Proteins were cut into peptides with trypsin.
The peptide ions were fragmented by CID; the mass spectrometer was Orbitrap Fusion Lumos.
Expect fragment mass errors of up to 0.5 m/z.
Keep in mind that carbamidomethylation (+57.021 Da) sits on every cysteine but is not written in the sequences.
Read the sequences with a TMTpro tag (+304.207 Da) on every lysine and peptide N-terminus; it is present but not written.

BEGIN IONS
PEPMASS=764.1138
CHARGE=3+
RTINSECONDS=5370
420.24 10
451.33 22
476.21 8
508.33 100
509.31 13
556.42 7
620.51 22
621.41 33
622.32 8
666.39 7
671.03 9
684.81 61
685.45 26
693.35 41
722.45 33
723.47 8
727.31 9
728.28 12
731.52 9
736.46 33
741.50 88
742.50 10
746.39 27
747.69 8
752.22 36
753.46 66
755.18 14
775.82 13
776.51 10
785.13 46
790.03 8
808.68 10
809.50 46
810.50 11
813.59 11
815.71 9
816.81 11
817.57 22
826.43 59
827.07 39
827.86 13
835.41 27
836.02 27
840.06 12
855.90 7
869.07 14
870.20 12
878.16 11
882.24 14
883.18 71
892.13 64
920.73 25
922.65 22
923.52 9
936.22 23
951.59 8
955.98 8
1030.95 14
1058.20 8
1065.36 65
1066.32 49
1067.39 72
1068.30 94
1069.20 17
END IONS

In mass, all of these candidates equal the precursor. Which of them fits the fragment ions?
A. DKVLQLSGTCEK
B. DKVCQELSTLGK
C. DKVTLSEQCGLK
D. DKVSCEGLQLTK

Choice B, DKVCQELSTLGK. Matches (b and y ions) = 8 for A, 18 for B, 9 for C and 9 for D.

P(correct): 99%
Fragment assignments: 420.24 [b1+]; 451.33 [y1+]; 476.21 [b3++]; 508.33 [y2+]; 509.31 [y2+ M+1]; 556.42 [b4++]; 620.51 [b5++]; 621.41 [y3+]; 622.32 [y3+ M+1]; 684.81 [b6++]; 722.45 [y4+]; 723.47 [y4+ M+1]; 741.50 [b7++]; 785.13 [b8++]; 809.50 [y5+]; 810.50 [y5+ M+1]; 835.41 [b9++ or b2-NH3+]; 892.13 [b10++]; 920.73 [b11++]; 922.65 [y6+]; 936.22 [y11++]; 951.59 [b3+]